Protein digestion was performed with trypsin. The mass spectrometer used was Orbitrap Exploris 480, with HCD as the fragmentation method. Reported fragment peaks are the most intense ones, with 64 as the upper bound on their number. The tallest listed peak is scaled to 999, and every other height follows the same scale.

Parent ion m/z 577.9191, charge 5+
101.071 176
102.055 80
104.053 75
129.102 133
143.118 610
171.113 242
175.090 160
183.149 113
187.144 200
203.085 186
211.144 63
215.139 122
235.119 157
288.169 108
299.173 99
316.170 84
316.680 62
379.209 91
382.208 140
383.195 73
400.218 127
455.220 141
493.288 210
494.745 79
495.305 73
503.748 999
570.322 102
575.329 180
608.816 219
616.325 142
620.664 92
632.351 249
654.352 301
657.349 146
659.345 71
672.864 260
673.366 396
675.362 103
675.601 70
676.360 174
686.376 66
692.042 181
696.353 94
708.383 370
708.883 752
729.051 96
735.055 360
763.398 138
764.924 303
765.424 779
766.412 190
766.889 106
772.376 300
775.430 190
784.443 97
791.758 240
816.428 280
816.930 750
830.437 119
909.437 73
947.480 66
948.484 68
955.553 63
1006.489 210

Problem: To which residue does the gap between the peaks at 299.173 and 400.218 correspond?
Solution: The gap equals 101.045 and corresponds to threonine (T), which has a residue mass of 101.048.

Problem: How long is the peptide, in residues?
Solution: 27 amino acid residues.

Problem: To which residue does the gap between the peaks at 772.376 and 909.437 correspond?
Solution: The distance between the peaks is 137.061, which fits the residue mass of histidine (H), 137.059.

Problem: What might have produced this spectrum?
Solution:
#1 AVQTIGIEITSIKDVTPIPHN[+0.9840]GCRPPK	confident, 98%

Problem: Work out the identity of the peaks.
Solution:
657.349  y6
772.376  y7
909.437  y8
455.220  y8 2+
1006.489  y9
503.748  y9 2+
608.816  y11 2+
659.345  y12 2+
830.437  y15 2+
620.664  y17 3+
654.352  y18 3+
692.042  y19 3+
735.055  y20 3+
791.758  y22 3+
171.113  b2
299.173  b3
400.218  b4
570.322  b6
129.102  y1-H2O
382.208  b4-H2O
383.195  b4-NH3
143.118  a2
183.149  internal PI-CO
187.144  internal TI-CO
211.144  internal PI
215.139  internal TI
235.119  internal PH
101.071  immonium Q
102.055  immonium E